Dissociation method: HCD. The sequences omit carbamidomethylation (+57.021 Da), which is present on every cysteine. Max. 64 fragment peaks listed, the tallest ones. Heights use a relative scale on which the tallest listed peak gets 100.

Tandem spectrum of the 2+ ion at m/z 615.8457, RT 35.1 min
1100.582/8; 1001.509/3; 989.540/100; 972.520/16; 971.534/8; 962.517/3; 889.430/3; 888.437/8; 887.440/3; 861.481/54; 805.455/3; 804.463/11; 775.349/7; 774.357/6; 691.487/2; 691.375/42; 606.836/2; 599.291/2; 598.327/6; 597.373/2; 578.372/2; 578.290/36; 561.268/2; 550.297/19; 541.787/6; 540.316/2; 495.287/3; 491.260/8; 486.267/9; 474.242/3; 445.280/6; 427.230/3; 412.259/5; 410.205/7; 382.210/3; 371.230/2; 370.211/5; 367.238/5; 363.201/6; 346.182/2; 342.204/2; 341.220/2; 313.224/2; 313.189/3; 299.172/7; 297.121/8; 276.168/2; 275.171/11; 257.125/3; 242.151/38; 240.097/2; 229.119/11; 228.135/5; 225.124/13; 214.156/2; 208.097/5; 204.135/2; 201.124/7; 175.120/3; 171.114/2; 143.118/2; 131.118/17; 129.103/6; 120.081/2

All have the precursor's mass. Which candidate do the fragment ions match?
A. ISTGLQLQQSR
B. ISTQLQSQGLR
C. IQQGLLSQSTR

Which one? C, IQQGLLSQSTR. Matching the b and y ions to the spectrum gives 2 for A, 2 for B and 13 for C.

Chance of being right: 99%
Peak identities:
y9: 989.54
y8: 861.48
y6: 691.38
b2: 242.15
y5: 578.29
y10-H2O++: 550.30
y9-NH3: 972.52
b2-NH3: 225.12
y7: 804.46
y9-H2O++: 486.27
y4: 491.26
y9-H2O: 971.53
y10-NH3: 1100.58
internal LS: 201.12
internal QGL: 299.17
b4-NH3: 410.21
y3: 363.20
b3: 370.21
internal QGLL: 412.26
b4: 427.23
y1: 175.12
internal QQ: 257.13
a2: 214.16
b5: 540.32
y2: 276.17
internal GL-CO: 143.12
prec-H2O++: 606.84
internal GL: 171.11
internal GLLS: 371.23
y5-NH3: 561.27